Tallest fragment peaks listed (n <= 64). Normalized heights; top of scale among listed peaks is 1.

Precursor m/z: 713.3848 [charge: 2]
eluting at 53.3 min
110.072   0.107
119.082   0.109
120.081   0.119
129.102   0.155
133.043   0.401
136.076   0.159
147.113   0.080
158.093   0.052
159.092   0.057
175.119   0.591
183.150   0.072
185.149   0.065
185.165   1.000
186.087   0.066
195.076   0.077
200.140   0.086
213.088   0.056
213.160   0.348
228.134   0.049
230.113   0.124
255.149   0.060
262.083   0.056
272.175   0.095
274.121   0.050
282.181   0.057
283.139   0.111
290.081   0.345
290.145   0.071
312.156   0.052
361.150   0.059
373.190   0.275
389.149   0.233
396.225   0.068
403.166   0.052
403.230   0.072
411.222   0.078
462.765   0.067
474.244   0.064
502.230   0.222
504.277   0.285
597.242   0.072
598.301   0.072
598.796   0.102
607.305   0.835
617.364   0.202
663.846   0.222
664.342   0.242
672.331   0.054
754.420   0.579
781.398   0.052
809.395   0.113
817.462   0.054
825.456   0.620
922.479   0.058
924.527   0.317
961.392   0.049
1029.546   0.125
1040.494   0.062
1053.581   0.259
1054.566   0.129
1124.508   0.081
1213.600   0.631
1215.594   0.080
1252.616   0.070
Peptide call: VIC(cam)EVAHITLDR [very strong]
Chemical formula: C61H104N18O19S
Theoretical neutral mass: 1424.7446 Da
Matched intensity: 76%
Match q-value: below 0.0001
Peak labels: 185.165 = a2 | 607.305 = y10++ | 1213.600 = y10 | 825.456 = y7 | 175.119 = y1 | 754.420 = y6 | 133.043 = imm(C(cam)) | 213.160 = b2 | 290.081 = C(cam)E internal | 924.527 = y8 | 504.277 = y4 | 373.190 = b3 | 1053.581 = y9 | 664.342 = y11++ 13C | 389.149 = C(cam)EV internal | 502.230 = b4 | 663.846 = y11++ | 617.364 = y5 | 809.395 = b7 | 110.072 = imm(H) | 598.796 = y10-NH3++ | 403.230 = y3 | 598.301 = y10-H2O++ | 290.145 = y2 | 462.765 = y8++ | 922.479 = b8 | 672.331 = b6 | 158.093 = y1-NH3 | 781.398 = a7 | 403.166 = IC(cam)E internal | 274.121 = IC(cam) internal

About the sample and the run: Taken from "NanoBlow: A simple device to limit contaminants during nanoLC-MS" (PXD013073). Source organism: Mus musculus. Recorded for this sample: material: brain tryptic digest; dose: 100 ng peptide injected. The proteins underwent trypsin digestion. The instrument was Q Exactive, and the fragmentation method was HCD.